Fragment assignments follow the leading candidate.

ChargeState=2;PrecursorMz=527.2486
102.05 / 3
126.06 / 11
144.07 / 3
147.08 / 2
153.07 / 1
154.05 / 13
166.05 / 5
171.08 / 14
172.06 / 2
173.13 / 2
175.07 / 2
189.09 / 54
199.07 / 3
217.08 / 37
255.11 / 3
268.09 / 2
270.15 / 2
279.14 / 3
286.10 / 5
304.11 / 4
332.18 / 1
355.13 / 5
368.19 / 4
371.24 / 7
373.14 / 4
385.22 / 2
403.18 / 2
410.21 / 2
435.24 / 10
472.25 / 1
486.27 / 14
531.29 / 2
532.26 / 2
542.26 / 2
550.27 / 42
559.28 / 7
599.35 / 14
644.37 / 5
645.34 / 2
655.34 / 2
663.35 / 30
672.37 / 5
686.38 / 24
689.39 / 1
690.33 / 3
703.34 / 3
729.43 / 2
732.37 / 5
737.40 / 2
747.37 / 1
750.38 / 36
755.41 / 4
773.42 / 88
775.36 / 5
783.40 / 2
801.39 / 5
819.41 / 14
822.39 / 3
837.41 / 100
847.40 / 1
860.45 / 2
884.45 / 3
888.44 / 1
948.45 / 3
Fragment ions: y1 = 166.05; y2 = 279.14; y3 = 435.24; y4 = 550.27; y5 = 663.35; y5 2+ = 332.18; y6 = 750.38; y7 = 837.41; b2 = 217.08; b3 = 304.11; b7 = 775.36; b8 = 888.44; y3-CH4SO = 371.24; y4-CH4SO = 486.27; y4-H2O = 532.26; y5-CH4SO = 599.35; y5-H2O = 645.34; y6-CH4SO = 686.38; y6-H2O = 732.37; y7-CH4SO = 773.42; y7-H2O = 819.41; y7-H2O 2+ = 410.21; y8-H2O = 948.45; b2-H2O = 199.07; b3-H2O = 286.10; b4-H2O = 373.14; a2 = 189.09; a7 = 747.37; a8 = 860.45; internal SS-CO = 147.08; internal SS = 175.07; internal IDR = 385.22; internal SSID = 403.18; internal SIDR = 472.25; immonium E = 102.05
Candidates:
  SESSIDRLM[Oxidation] | 99%
Elemental formula: C41H72N12O18S
Theoretical neutral mass: 1052.4808 Da
Mass error: +1.7 ppm
Intensity explained: 82%
Cleavages seen: 7 of 8
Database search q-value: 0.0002
Protein: Coatomer subunit gamma-1 (COPG1, Q9Y678)
Residues: 353-361
Neutral mass: 1052.483 Da

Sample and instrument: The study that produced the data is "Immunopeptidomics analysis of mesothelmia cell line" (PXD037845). Sample: Homo sapiens. The analysis was done without digesting the sample with a protease. Data acquired on Orbitrap Fusion.